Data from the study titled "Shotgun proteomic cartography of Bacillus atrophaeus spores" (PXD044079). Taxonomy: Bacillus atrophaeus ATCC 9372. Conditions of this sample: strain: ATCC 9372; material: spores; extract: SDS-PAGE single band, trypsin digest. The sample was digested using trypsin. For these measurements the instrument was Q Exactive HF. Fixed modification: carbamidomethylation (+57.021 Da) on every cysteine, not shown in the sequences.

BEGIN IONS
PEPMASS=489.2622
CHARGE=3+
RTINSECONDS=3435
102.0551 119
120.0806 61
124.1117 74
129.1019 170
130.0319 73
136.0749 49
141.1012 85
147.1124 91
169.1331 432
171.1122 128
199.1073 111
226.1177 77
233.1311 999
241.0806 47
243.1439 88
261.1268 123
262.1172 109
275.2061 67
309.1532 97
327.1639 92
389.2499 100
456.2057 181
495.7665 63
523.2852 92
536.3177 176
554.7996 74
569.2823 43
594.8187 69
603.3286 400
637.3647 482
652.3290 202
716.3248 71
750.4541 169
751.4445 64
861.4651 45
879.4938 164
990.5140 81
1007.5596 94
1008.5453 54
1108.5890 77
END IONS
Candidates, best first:
#1 M[Oxidation]LPTQEITFNKK - 99%
Elemental formula: C65H108N16O20S
Bonds covered: 10 of 11
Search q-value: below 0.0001
Protein: Lipoprotein (BATR1942_21055, A0ABM5M4P2)
Species: Bacillus atrophaeus
Observed mass: 1464.765 Da
Order not shown by the fragments: M1-L2
Ion assignments:
m/z 102.0551: E immonium
m/z 120.0806: F immonium
m/z 129.1019: y1-H2O
m/z 147.1124: y1
m/z 171.1122: internal PT-CO
m/z 199.1073: internal PT
m/z 233.1311: a2
m/z 243.1439: internal NK
m/z 261.1268: b2
m/z 262.1172: internal FN
m/z 275.2061: y2
m/z 309.1532: internal PTQ-H2O
m/z 327.1639: internal PTQ
m/z 389.2499: y3
m/z 456.2057: internal PTQE
m/z 495.7665: y8-NH3^2+
m/z 523.2852: b5-CH4SO
m/z 536.3177: y4
m/z 554.7996: y9^2+
m/z 569.2823: b5-H2O
m/z 594.8187: y10-NH3^2+
m/z 603.3286: y10^2+
m/z 637.3647: y5
m/z 652.3290: b6-CH4SO
m/z 716.3248: b6
m/z 750.4541: y6
m/z 879.4938: y7
m/z 990.5140: y8-NH3
m/z 1007.5596: y8
m/z 1108.5890: y9